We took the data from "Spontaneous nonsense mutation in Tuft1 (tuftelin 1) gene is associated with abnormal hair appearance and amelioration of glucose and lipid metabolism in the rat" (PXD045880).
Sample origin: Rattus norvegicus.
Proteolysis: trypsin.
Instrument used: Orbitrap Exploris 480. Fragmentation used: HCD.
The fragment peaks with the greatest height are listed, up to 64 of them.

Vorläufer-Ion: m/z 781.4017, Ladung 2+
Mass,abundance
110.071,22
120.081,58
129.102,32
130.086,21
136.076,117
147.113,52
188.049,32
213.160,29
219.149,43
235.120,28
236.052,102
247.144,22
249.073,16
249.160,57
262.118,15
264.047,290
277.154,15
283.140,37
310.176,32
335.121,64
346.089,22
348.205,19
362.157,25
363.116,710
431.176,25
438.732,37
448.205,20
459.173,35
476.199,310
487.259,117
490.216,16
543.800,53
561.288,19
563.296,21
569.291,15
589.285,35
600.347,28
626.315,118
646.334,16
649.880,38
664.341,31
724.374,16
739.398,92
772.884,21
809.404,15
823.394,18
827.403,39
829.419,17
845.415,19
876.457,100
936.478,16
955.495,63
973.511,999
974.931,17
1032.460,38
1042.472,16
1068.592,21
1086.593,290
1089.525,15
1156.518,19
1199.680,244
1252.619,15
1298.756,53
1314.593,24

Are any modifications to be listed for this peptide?
Yep: methylthio (MMTS) blocking on C2.

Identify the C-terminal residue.
The residue is lysine (K).

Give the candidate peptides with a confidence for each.
NC(mmts)VILPHIGSATYK
Estimated confidence: firm

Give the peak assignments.
973.51 = y9 | 363.12 = b3 | 476.20 = b4 | 264.05 = b2 | 1086.59 = y10 | 1199.68 = y11 | 626.32 = y6 | 136.08 = immonium Y | 487.26 = y9^2 | 236.05 = a2 | 876.46 = y8 | 739.40 = y7 | 335.12 = a3 | 955.50 = y9-18 | 543.80 = y10^2 | 1298.76 = y12 | 147.11 = y1 | 649.88 = y12^2 | 438.73 = y8^2 | 589.29 = b5 | 459.17 = b4-17 | 129.10 = y1-18 | 310.18 = y2 | 213.16 = int VI | 600.35 = y11^2 | 235.12 = int PH | 362.16 = int C(mmts)VI | 346.09 = b3-17 | 110.07 = immonium H | 563.30 = int PHIGSA | 772.88 = precursor-17^2 | 130.09 = y1-17 | 1068.59 = y10-18 | 448.21 = a4 | 348.21 = int LPH | 561.29 = a5 | 823.39 = b7 | 724.37 = y13^2 | 249.07 = int C(mmts)V | 936.48 = b8 | 1252.62 = b12 | 569.29 = y5

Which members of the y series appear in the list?
y1, y2, y5, y6, y7, y8, y9, y10, y11, y12 and y13.

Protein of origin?
Glyoxylate reductase/hydroxypyruvate reductase (Grhpr, A0A8J8XIM5), residues 331 to 344.